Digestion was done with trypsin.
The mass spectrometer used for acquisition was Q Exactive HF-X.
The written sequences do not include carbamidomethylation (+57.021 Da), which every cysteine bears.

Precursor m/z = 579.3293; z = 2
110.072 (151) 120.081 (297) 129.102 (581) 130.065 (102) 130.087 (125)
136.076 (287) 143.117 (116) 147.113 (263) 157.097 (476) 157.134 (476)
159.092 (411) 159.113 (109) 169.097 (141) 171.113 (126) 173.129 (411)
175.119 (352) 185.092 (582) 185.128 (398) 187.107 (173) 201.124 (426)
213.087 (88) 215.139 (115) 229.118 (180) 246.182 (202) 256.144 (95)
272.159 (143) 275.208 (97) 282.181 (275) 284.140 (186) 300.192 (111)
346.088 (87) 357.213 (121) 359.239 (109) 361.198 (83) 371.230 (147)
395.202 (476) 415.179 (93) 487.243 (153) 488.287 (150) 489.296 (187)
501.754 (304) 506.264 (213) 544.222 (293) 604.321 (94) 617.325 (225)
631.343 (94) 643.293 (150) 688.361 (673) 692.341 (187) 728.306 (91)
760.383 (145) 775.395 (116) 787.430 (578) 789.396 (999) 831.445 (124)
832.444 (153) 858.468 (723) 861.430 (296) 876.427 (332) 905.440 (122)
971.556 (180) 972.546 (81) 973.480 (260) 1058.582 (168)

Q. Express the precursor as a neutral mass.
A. With 1.00728 as the proton mass, (m/z − 1.00728) × 2 = 1156.644 Da.

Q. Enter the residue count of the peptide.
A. 11 residues.

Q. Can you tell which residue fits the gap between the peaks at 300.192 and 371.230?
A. Difference 71.038, in line with alanine (A) (residue mass 71.037).

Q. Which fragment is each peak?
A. 175.12 (y1) | 359.24 (y3) | 488.29 (y4) | 617.33 (y5) | 688.36 (y6) | 787.43 (y7) | 858.47 (y8) | 971.56 (y9) | 1058.58 (y10) | 187.11 (b2) | 300.19 (b3) | 371.23 (b4) | 169.10 (b2-H2O) | 282.18 (b3-H2O) | 159.11 (a2) | 272.16 (internal-SIA)

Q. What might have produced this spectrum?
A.
1) VSIAVAEELAR (confident)

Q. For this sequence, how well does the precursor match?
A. Compared with the calculated m/z (579.3299), the error amounts to -1.0 ppm.

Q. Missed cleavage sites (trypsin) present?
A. No.

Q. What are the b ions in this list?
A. b2, b3 and b4.